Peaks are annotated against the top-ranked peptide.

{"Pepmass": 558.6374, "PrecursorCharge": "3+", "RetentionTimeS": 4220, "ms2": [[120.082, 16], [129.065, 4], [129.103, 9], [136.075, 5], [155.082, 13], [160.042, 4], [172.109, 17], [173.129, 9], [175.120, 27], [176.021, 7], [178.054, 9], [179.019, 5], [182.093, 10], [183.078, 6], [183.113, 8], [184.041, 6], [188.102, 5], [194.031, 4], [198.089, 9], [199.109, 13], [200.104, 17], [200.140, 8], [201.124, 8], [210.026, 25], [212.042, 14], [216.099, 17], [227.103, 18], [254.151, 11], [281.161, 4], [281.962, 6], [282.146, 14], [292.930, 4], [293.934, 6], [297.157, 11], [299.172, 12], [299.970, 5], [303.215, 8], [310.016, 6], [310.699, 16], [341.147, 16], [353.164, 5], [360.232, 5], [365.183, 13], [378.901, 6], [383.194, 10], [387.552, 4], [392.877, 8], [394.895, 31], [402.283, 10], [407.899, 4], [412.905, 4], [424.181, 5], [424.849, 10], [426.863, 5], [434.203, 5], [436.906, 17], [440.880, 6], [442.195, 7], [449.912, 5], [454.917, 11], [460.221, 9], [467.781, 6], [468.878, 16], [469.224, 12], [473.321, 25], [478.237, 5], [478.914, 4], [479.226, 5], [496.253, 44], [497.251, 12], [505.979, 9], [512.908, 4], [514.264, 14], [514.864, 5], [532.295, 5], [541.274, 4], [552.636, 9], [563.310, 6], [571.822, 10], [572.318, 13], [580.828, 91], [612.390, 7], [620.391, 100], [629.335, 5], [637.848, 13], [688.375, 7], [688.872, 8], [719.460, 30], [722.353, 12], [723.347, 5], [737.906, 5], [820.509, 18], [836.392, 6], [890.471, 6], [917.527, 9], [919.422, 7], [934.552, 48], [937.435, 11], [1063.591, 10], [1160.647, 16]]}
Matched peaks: y1 +R = 175.120; y2 +K = 303.215; y3 +V = 402.283; y4 +A = 473.321; y5 +F = 620.391; y5^2 = 310.699; y6 +V = 719.460; y6^2 = 360.232; y7 +T = 820.509; y8 +N = 934.552; y8^2 = 467.781; y9 +E = 1063.591; y9^2 = 532.295; y10 +P = 1160.647; y10^2 = 580.828; y11^2 +N = 637.848; y12^2 +T = 688.375; y13^2 +V = 737.906; b2 +QA = 200.104; b3 +V = 299.172; b5 +TN = 514.264; y8-NH3 = 917.527; y10-H2O^2 = 571.822; y10-NH3^2 = 572.318; y11-NH3^2 = 629.335; b2-H2O = 182.093; b2-NH3 = 183.078; b3-H2O = 281.161; b3-NH3 = 282.146; b4-NH3 = 383.194; b5-H2O = 496.253; b7-H2O = 722.353; b8-H2O = 836.392; b9-H2O = 937.435; a2 = 172.109; prec-H2O^3 = 552.636; internal VT-CO = 173.129; internal VT-H2O = 183.113; internal TN-CO = 188.102; internal TN-H2O = 198.089; internal PE-CO = 199.109; internal VT = 201.124; internal TN = 216.099; internal PE = 227.103; internal NPE = 341.147; internal TNPE = 442.195; immonium F = 120.082; y12^2 isotope = 688.872
Match: QAVTNPENTVFAVKR, 0.99
Precursor mass error: +0.4 ppm | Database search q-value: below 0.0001 | Order not fixed by the main ion series: Q1-A2

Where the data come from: The peptides come from proteins digested with trypsin. Source instrument: Q Exactive.